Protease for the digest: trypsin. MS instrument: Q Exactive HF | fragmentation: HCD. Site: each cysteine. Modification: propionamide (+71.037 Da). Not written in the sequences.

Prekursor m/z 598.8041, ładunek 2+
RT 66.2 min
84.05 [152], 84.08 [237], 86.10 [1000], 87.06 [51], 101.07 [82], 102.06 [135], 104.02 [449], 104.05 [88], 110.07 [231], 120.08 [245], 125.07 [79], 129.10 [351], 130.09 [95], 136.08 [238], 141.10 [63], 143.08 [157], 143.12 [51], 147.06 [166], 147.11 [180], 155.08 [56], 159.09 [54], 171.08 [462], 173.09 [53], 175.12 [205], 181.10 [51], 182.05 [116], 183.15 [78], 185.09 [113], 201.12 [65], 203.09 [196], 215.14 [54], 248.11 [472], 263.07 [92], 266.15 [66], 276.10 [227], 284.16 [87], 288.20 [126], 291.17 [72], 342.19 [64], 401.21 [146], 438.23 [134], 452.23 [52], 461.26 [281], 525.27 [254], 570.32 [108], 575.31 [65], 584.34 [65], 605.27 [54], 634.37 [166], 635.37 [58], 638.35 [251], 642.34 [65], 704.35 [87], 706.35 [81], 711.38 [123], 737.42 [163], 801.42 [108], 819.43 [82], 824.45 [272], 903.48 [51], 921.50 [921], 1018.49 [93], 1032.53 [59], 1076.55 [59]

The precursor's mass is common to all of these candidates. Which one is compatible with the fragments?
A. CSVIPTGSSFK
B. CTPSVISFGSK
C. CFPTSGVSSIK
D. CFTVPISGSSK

Which one? B, CTPSVISFGSK. b and y ions matched: 2 for A, 10 for B, 1 for C and 1 for D.

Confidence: near certain, 99%
Peak identities: [(84.08, "immonium K-NH3"), (86.10, "immonium L/I"), (120.08, "immonium F"), (129.10, "y1-H2O+"), (130.09, "y1-NH3+"), (147.06, "a1+"), (147.11, "y1+"), (185.09, "PS internal"), (201.12, "IS internal"), (248.11, "a2+"), (266.15, "PSV-H2O internal"), (276.10, "b2+"), (284.16, "PSV internal"), (291.17, "y3+"), (438.23, "y4+"), (461.26, "y9++"), (525.27, "y5+"), (638.35, "y6+"), (737.42, "y7+"), (824.45, "y8+"), (903.48, "y9-H2O+"), (921.50, "y9+")]